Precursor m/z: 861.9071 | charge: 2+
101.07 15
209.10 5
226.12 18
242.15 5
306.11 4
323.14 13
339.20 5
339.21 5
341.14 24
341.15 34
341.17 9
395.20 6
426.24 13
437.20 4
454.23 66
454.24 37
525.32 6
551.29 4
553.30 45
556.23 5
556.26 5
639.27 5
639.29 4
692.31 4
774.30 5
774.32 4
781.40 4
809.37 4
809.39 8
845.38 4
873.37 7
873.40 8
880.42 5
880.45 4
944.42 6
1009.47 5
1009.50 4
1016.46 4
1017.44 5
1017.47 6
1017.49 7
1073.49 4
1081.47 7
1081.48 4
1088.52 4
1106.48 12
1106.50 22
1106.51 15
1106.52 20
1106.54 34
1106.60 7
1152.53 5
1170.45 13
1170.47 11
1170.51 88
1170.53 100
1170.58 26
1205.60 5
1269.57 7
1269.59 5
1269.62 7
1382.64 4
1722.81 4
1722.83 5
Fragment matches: y(13) = 1170.53 | b(4) = 454.23 | b(5) = 553.30 | b(3) = 341.15 | a(4) = 426.24 | b(3)-H2O = 323.14 | y(12)-CH4SO = 1009.47 | p = 1722.83 | PQL internal = 339.20 | AVA internal = 242.15 | y(14) = 1269.59 | y(14)-CH4SO = 1205.60 | y(13)-H2O = 1152.53 | y(12) = 1073.49 | b(4)-NH3 = 437.20 | y(11) = 1016.46 | y(6)-CH4SO = 551.29
Match: DPQLVPGGGASEM(ox)AVAHA (60%)
Precursor neutral mass: 1721.800 Da

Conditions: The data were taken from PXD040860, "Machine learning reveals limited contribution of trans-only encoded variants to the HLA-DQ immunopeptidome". The sample comes from Homo sapiens. Conditions of this sample: run type: fraction series; strain: IHW09090; material: HLA-homozygous B lymphoblastoid cells; medium: RPMI with 15% fetal bovine serum and sodium pyruvate; extract: HLA-DQ-bound peptides (SPVL3 antibody affinity eluate); fraction: RP-HPLC fraction 20. The samples were not digested with a protease. The instrument in this experiment was TripleTOF 5600.